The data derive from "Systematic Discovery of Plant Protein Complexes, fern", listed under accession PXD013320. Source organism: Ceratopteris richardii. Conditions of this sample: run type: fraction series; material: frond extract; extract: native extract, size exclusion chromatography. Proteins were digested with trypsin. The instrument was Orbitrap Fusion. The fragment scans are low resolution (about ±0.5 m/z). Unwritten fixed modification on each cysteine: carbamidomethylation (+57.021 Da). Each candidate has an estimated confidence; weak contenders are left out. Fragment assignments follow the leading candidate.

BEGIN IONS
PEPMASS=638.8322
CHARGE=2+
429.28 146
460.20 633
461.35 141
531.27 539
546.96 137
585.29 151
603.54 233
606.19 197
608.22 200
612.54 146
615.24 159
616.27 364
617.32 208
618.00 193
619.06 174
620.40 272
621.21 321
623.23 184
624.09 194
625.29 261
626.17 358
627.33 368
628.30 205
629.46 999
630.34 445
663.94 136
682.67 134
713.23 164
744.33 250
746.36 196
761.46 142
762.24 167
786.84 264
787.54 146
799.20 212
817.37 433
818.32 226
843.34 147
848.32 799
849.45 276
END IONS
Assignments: b4 429.28, y4 460.20, y4 isotope 461.35, y5 531.27, prec-H2O++ 629.46, y7-NH3 744.33, b7 746.36, y7 761.46, b8 817.37, b8 isotope 818.32, y8 848.32, y8 isotope 849.45
Sequences that fit:
  SDLLSMVAGLDR (90%)
Modified residues: none | Elemental formula: C53H93N15O19S | Calculated monoisotopic mass: 1275.6493 Da | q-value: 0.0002 | Species: Ceratopteris richardii | Observed mass: 1275.650 Da | Order not fixed by the main ion series: S1-L4, M6-V7, G9-R12